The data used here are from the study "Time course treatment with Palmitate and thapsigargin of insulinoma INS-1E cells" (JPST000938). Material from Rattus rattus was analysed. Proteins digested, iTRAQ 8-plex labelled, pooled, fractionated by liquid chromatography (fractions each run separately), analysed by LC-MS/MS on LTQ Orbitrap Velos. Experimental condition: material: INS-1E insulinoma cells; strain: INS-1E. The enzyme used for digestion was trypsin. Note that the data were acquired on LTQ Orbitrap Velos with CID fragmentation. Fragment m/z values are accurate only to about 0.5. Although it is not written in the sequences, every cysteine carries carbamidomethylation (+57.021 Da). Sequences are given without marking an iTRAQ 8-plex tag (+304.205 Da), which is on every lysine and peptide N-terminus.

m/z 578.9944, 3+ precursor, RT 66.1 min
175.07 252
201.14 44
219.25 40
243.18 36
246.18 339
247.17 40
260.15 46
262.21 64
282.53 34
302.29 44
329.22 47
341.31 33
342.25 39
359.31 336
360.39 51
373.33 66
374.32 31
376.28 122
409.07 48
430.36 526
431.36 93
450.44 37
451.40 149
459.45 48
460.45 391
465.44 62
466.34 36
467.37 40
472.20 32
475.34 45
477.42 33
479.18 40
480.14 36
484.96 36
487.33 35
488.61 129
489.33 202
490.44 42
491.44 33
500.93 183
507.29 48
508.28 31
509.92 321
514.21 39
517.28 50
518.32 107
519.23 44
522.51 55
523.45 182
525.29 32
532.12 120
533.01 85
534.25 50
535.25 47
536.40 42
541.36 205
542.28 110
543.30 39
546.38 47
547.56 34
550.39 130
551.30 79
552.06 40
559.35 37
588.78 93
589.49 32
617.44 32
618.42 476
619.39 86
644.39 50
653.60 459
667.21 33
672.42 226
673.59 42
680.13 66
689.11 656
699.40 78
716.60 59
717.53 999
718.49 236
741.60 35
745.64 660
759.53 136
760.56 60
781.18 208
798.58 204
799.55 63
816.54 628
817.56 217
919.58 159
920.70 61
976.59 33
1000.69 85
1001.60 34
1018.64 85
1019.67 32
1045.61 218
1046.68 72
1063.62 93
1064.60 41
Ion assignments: y1 (175.07), y2 (246.18), y3 (359.31), y4 (430.36), y6 (672.42), y7 (759.53), y8 (816.54), y9 (1018.64), y9(2+) (509.92), b1 (376.28), b3 (618.42), b4 (717.53), b5 (919.58), b5(2+) (460.45), b6 (976.59), b7 (1063.62), b8(2+) (588.78), b9(2+) (653.60), b10(2+) (689.11), b11(2+) (745.64), b12(2+) (781.18), y3-H2O (341.31), y3-NH3 (342.25), y5-H2O (541.36), y9-H2O(2+) (500.93), y10-H2O(2+) (550.39), b7-H2O (1045.61), b7-H2O(2+) (523.45), y3 13C (360.39), y4 13C (431.36), b3 13C (619.39), y6 13C (673.59), b4 13C (718.49), y7 13C (760.56), y8 13C (817.56), b5 13C (920.70), y9 13C (1019.67), b7-H2O 13C (1046.68), b7 13C (1064.60)
Putative peptide: ALEVW(+15.99)GSLEALAR (90%)
Chemical formula: C71[13C]7H127N20[15N]O23
Precursor mass error: -0.3 ppm
Share of listed intensity explained: 72%
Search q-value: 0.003
Observed mass: 1733.961 Da
Stretches of unproven order: L2-E3